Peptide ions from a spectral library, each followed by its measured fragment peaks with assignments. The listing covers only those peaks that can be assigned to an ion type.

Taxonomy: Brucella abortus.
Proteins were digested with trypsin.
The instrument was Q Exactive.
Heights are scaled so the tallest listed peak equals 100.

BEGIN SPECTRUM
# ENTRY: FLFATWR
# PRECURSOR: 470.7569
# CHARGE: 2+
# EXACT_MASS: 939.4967
120.081 93.8 (F immonium)
175.120 12.4 (y1)
233.165 57.7 (a2)
261.160 11.3 (b2)
344.171 10.8 (y2-NH3)
533.282 24.6 (y4)
680.354 100.0 (y5)
793.429 10.5 (y6)
END SPECTRUM
Reliability: very strong